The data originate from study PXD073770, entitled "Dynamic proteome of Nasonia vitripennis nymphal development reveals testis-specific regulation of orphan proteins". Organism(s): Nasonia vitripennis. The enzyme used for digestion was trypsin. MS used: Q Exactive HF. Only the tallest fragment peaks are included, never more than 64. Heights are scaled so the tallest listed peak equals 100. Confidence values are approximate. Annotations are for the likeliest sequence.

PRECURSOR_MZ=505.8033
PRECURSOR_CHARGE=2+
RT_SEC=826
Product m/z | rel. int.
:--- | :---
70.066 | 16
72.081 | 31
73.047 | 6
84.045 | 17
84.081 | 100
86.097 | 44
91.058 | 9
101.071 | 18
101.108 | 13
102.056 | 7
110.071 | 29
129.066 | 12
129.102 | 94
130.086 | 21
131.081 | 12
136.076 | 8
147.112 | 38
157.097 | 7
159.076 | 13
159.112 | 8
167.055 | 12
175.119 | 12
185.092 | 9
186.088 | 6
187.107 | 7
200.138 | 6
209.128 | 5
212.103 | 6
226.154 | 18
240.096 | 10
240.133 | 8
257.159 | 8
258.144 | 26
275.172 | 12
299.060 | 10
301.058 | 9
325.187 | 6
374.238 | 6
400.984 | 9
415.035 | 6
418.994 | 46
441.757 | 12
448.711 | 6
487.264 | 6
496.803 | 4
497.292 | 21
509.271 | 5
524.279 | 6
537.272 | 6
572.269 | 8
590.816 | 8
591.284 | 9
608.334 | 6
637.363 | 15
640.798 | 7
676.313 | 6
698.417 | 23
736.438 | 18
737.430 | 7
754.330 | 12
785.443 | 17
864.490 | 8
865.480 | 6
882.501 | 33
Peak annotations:
84.081  imm K-NH3
129.102  y1-H2O
86.097  imm L/I
147.112  y1
882.501  y8
72.081  imm V
258.144  y2-NH3
698.417  y6
130.086  y1-NH3
497.292  precursor-NH3(2+)
736.438  b7
226.154  b2
101.071  imm Q
84.045  imm Q-NH3
785.443  y7
70.066  imm P
637.363  b6
101.108  a1
275.172  y2
441.757  y8(2+)
257.159  y2-H2O
864.490  b8
524.279  b5
608.334  internal-PSPNLV
325.187  internal-PNL
374.238  y3
865.480  y8-NH3
209.128  b2-NH3
509.271  internal-PSPNL
496.803  precursor-H2O(2+)
Interpretation: KPSPNLVQK [high, 99%]
PTMs: none | Elemental formula: C45H79N13O13 | Mass error: +0.0 ppm | Matched intensity: 65% | Cleavages seen: 7 of 8 | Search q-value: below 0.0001 | From protein: Fatty acid desaturase domain-containing protein (100114730, A0A7M7T994) | Location: 317-325 | Species: Nasonia vitripennis | Precursor neutral mass: 1009.592 Da | Stretches of unproven order: P4-N5